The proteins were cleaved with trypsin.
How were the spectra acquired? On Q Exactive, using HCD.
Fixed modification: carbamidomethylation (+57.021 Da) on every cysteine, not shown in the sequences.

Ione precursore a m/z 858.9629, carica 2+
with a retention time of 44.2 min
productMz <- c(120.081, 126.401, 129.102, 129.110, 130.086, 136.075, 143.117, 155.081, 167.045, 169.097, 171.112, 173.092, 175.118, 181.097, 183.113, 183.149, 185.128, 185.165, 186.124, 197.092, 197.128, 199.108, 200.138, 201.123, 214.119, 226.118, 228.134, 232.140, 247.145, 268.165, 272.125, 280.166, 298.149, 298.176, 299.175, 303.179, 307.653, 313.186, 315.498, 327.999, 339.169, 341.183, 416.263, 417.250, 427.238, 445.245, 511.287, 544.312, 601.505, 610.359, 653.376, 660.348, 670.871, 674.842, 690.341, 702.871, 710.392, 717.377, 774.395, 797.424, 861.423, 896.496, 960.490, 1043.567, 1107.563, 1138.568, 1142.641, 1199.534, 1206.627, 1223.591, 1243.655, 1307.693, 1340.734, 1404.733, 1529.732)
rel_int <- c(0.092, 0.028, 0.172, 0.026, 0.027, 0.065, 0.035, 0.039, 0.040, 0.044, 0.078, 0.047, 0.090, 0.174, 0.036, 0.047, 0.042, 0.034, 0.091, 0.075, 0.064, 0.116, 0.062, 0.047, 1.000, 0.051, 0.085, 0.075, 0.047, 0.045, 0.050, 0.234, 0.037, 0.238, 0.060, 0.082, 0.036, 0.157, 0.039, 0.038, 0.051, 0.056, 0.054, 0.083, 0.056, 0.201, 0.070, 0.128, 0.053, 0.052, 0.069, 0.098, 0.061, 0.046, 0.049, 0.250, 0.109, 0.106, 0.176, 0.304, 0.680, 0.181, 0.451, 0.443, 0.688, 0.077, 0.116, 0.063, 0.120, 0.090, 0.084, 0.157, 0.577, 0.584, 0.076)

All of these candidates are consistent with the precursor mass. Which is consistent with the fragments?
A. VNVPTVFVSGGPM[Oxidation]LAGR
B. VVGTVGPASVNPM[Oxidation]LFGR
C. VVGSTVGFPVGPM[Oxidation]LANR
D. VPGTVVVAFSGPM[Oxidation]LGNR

Pick A, VNVPTVFVSGGPM[Oxidation]LAGR.

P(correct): 99%
Marked peaks:
120.081 imm(F)
155.081 int(GP)
171.112 int(PT-CO)
175.118 y1
181.097 int(PT-H2O)
183.113 int(TV-H2O)
185.128 int(LA)
186.124 a2
197.092 b2-NH3
197.128 int(VP)
199.108 int(PT)
201.123 int(TV)
214.119 b2
232.140 y2
247.145 int(VF)
280.166 int(VPT-H2O)
298.176 int(VPT)
303.179 y3
313.186 b3
416.263 y4
445.245 int(PTVF)
511.287 b5
544.312 int(PTVFV)
610.359 b6
653.376 y7-CH4SO
660.348 y6
670.871 y14-CH4SO^2+
702.871 y14^2+
710.392 y8-CH4SO
717.377 y7
774.395 y8
797.424 y9-CH4SO
861.423 y9
896.496 y10-CH4SO
960.490 y10
1043.567 y11-CH4SO
1107.563 y11
1206.627 y12
1307.693 y13
1340.734 y14-CH4SO
1404.733 y14